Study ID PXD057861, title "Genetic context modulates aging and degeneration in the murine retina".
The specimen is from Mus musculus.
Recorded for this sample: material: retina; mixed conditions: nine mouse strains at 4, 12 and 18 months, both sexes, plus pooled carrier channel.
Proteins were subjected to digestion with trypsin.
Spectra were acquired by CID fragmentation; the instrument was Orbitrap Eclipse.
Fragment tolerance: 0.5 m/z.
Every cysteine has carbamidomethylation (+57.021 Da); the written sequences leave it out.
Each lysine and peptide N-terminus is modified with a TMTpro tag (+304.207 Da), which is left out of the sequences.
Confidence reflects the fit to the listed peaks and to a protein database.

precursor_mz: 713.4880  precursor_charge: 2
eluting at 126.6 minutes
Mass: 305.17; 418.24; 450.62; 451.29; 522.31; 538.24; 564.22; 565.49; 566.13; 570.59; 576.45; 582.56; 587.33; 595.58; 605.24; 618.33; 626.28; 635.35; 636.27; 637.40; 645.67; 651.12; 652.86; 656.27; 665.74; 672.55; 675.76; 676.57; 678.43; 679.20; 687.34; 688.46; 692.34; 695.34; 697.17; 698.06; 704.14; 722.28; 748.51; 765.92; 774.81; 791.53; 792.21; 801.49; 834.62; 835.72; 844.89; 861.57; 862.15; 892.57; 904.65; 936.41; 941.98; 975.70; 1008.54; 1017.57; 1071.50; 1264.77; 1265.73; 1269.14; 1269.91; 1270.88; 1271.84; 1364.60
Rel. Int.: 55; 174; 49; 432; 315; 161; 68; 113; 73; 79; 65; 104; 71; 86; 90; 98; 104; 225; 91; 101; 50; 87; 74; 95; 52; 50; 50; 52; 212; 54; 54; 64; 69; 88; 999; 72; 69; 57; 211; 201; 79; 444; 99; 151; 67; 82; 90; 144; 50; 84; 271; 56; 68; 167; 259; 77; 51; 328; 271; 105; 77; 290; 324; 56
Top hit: LFLILAK
How sure: very high, 99%
Modified residues: only the fixed ones
Molecular formula: C58[13C]14H122N10[15N]4O14
Mass error: -0.1 ppm
Explained intensity: 35%
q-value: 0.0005
Fragment assignments: b1 (418.24) | y1 (451.29) | y2 (522.31) | b2 (565.49) | y3-17 (618.33) | y3 (635.35) | y3+i (636.27) | b3 (678.43) | y4 (748.51) | b4 (791.53) | y5 (861.57) | b5 (904.65) | b6 (975.70) | y6 (1008.54)